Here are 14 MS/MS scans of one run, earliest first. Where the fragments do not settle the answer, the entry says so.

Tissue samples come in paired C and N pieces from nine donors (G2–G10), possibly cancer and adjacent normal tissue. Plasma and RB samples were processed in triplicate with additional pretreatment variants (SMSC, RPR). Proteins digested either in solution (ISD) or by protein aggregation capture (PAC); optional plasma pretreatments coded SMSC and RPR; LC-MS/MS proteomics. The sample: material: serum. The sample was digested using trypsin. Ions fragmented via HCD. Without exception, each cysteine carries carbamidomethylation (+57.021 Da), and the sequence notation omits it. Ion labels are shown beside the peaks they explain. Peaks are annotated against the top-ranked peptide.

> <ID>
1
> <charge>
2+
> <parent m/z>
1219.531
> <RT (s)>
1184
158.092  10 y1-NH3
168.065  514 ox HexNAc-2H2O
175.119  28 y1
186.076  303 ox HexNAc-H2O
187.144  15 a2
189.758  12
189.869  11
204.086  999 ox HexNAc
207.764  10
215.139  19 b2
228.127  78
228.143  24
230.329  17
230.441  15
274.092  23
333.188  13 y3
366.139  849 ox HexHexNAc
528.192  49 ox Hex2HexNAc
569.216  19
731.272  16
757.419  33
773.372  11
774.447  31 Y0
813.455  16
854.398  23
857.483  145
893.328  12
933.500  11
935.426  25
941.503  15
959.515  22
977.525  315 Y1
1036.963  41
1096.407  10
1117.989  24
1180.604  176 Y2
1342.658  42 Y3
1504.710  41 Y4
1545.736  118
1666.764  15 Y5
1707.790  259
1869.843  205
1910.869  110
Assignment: TLLN(HexNAc5Hex4)ASR, probability 0.90

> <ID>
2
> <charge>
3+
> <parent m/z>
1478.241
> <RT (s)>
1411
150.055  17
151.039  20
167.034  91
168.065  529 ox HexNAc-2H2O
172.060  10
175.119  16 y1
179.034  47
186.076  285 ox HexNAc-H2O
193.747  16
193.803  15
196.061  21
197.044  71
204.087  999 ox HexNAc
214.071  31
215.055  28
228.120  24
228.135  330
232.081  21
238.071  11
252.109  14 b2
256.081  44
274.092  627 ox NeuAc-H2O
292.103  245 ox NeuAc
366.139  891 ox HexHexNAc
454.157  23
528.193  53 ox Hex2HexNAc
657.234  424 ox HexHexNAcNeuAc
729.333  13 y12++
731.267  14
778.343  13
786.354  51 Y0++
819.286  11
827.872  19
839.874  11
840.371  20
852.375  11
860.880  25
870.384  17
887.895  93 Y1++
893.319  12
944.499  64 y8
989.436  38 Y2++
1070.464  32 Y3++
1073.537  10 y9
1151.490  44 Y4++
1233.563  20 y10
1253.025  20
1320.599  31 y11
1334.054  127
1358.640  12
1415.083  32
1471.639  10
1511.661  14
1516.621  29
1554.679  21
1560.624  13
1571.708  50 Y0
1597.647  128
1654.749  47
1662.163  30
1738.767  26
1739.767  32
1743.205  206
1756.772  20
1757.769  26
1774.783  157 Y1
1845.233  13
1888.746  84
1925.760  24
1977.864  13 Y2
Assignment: N(HexNAc5Hex6NeuAc3)HSCEPCQTLAVR, probability 0.90

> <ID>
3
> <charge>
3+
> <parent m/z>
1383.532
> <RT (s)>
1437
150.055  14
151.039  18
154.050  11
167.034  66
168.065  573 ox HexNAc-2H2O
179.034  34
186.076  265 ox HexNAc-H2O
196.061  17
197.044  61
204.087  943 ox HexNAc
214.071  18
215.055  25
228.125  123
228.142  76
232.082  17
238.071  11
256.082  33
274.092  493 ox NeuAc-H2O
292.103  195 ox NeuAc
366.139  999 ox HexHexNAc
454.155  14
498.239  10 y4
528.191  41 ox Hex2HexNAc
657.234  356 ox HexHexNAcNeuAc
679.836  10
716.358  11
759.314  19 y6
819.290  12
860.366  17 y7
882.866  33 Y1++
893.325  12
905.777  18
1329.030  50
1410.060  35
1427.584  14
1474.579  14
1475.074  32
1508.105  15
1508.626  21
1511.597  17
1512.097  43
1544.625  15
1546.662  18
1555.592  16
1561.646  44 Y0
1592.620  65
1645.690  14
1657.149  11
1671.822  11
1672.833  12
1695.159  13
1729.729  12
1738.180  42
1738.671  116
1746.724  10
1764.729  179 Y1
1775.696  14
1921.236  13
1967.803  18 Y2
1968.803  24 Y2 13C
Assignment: ISEENETTCYMGK plus an N-glycan near 2587 Da; its composition is open, probability 0.90

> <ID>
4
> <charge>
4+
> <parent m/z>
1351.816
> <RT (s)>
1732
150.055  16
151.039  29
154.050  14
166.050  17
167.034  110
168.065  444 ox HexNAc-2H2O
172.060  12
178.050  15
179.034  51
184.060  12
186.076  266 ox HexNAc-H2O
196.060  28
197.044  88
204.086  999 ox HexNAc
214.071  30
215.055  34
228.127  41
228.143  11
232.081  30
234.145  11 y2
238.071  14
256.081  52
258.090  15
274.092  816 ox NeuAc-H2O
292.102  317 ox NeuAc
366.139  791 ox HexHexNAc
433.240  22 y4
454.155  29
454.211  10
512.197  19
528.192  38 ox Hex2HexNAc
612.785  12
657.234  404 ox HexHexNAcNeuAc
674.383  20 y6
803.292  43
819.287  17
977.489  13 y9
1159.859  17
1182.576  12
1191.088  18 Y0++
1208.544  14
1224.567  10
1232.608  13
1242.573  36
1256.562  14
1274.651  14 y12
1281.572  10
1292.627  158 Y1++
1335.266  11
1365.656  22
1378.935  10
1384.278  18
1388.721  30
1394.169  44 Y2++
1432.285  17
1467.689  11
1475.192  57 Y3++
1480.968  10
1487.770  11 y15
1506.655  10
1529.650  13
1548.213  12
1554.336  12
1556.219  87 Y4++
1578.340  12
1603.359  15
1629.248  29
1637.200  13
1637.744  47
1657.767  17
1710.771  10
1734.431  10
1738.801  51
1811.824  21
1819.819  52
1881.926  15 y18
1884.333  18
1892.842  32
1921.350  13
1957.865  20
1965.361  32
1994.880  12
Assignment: NNATVHEQVGGPSLTSDLQAQSK carrying about 3023 Da of N-glycan of unsettled composition, probability 0.90

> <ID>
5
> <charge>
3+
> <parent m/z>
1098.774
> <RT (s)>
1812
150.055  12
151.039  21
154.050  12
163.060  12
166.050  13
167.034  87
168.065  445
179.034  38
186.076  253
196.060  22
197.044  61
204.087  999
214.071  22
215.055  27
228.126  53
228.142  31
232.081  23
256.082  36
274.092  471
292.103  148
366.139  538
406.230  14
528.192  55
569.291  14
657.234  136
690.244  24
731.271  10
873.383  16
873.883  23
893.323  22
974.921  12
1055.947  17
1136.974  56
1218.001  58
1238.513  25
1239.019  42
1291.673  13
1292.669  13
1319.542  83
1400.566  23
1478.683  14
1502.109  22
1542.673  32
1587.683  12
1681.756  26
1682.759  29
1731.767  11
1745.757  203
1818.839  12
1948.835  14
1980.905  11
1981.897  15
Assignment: none found

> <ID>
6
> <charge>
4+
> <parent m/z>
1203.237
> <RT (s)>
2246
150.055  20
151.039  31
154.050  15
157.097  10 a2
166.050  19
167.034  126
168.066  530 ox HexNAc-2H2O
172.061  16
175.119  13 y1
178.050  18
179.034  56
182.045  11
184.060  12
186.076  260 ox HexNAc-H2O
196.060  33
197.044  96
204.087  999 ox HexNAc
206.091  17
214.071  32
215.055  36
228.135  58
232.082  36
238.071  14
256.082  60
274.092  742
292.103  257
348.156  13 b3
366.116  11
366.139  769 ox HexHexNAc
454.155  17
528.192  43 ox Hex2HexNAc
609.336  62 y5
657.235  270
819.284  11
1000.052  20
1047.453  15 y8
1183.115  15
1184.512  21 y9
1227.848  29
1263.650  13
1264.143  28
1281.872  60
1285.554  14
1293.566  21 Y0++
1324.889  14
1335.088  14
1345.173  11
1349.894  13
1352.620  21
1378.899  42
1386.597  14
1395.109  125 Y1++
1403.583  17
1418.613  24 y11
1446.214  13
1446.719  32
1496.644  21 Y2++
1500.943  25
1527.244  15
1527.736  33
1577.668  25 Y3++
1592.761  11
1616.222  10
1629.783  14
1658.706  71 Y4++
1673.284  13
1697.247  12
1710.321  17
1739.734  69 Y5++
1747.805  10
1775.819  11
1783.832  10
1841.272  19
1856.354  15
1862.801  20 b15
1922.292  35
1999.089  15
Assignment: SPYYNVSDEISFHCYDGYTLR carrying about 2223 Da of N-glycan of unsettled composition, taking the precursor as the M+1 isotope peak, probability 0.90

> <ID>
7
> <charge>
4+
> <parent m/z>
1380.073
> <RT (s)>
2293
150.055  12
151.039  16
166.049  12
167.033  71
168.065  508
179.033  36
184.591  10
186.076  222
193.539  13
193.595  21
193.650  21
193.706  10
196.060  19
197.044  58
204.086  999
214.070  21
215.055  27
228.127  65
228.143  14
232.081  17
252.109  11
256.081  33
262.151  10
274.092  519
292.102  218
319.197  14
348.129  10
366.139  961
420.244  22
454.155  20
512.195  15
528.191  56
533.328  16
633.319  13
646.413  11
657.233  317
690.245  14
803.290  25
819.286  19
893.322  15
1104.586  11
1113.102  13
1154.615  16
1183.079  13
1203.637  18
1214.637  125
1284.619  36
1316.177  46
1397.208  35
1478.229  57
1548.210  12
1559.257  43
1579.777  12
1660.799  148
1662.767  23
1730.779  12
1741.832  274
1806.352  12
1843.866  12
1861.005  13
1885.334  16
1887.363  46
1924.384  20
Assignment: no reliable match

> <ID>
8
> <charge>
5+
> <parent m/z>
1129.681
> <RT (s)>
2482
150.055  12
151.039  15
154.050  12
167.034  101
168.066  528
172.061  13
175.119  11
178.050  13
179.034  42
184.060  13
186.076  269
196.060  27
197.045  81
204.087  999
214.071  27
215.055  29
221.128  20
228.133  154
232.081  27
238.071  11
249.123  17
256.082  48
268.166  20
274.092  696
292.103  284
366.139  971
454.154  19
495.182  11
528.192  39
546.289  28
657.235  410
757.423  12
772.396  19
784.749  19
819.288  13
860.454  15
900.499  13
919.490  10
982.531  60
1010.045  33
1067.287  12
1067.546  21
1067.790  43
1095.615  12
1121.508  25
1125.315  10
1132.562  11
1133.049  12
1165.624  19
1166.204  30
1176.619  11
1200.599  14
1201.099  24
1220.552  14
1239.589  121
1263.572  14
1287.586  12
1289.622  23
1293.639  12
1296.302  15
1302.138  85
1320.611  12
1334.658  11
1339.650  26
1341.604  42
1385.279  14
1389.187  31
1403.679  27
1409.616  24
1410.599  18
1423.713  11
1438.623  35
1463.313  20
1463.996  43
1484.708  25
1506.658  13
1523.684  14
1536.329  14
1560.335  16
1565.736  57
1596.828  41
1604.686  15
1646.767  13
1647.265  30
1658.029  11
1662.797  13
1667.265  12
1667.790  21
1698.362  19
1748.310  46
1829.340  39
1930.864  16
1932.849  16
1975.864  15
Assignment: unassigned

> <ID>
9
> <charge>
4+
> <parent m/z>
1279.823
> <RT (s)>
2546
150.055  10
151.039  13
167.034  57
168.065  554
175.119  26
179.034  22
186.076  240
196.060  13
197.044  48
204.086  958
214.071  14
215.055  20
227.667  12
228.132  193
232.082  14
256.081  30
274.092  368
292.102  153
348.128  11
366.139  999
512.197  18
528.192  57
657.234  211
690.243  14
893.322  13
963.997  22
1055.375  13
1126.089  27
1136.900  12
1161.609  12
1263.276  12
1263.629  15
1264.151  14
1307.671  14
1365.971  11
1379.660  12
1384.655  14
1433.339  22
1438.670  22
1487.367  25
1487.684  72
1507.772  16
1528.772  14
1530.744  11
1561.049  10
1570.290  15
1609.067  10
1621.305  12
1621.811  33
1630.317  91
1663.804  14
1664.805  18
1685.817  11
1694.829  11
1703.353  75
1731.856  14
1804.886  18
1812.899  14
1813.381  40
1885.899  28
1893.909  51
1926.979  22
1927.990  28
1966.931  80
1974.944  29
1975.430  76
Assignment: none found

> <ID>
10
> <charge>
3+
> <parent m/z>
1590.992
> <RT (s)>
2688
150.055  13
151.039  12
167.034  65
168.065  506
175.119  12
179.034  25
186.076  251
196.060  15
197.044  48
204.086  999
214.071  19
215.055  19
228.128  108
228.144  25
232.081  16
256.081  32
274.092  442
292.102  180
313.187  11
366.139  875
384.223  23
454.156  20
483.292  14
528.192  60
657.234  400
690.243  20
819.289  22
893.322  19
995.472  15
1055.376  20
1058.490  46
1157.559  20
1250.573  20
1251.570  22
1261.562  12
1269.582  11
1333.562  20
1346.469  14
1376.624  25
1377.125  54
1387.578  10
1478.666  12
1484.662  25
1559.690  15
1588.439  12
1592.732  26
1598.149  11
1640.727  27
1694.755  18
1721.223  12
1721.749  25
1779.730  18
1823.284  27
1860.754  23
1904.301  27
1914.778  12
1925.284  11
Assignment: none found

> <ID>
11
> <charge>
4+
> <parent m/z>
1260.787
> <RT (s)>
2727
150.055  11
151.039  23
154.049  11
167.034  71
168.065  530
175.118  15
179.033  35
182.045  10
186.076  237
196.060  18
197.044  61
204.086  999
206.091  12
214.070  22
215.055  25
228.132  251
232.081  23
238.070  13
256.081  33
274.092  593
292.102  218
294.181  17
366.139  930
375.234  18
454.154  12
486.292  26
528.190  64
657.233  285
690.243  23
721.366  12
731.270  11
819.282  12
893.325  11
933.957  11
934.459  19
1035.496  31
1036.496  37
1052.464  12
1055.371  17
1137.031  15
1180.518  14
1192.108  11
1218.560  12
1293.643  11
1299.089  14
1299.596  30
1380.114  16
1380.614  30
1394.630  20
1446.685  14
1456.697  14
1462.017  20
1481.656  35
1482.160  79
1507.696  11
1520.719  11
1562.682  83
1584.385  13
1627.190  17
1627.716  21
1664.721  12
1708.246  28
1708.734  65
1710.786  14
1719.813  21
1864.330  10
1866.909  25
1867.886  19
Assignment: no confident match

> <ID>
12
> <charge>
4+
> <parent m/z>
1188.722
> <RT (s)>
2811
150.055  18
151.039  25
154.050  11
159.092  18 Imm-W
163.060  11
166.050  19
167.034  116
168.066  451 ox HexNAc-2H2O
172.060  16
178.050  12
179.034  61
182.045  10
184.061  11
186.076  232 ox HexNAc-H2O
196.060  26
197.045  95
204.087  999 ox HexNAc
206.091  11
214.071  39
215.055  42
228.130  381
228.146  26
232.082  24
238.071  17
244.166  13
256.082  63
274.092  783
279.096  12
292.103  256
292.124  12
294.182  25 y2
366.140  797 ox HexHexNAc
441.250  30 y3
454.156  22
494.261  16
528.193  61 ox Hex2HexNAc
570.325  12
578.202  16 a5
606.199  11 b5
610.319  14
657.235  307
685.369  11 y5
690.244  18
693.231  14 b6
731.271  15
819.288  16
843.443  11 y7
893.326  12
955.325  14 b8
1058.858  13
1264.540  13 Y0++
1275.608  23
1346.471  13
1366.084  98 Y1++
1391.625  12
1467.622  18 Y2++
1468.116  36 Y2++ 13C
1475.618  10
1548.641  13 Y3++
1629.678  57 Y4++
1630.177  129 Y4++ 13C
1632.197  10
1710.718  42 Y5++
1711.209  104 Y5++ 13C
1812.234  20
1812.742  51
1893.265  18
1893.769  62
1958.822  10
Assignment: CSDGWSFDATTLDDNGTMLFFK with an N-glycan of about 2223 Da, composition not settled, taking the precursor as the M+1 isotope peak, probability 0.90

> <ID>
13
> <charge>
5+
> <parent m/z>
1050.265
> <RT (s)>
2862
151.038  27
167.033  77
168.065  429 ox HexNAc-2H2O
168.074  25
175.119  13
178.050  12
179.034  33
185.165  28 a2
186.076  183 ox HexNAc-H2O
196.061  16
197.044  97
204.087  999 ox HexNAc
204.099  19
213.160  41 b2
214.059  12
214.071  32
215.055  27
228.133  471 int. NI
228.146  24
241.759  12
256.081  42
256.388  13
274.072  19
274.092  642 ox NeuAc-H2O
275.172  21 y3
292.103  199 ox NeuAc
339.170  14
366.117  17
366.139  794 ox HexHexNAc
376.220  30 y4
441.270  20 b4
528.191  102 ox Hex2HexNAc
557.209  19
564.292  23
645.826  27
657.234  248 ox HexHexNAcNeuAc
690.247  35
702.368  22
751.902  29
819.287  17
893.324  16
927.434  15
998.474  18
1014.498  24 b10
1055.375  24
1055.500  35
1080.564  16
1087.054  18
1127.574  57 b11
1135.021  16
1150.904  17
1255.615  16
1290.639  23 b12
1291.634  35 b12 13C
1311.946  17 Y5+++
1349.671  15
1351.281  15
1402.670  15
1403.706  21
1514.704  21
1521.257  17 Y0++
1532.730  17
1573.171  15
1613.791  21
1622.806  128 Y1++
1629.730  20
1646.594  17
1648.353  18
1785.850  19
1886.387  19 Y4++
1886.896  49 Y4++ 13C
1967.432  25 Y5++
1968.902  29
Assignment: IVLDPSGSMNIYLVLDGSDSIGASN(HexNAc4Hex5NeuAc2)FTGAK via the M+1 peak, probability 0.90

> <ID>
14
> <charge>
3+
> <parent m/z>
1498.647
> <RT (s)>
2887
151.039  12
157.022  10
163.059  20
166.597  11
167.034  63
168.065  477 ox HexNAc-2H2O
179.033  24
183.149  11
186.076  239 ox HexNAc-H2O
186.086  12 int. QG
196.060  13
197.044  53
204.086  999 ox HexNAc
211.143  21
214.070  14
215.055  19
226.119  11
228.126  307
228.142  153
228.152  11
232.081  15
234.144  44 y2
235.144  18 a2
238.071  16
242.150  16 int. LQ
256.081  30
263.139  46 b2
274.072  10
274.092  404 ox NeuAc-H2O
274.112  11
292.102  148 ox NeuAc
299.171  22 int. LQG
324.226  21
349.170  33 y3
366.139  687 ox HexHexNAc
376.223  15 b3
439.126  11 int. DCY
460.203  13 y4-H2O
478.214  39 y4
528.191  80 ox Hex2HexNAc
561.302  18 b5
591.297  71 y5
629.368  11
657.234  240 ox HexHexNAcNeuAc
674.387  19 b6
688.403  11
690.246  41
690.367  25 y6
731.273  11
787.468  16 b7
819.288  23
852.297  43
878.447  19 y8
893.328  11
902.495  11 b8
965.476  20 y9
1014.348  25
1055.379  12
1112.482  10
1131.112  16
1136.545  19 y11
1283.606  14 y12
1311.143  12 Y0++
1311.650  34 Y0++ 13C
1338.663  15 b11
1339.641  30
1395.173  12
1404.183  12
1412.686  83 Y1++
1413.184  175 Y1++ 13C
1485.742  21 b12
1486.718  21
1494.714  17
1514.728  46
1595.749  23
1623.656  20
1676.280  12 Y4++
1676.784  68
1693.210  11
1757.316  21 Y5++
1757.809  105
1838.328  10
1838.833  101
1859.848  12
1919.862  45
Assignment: VYLQGLIDCYLFGN(HexNAc3Hex6NeuAc1)SSTVLEDSK, probability 0.90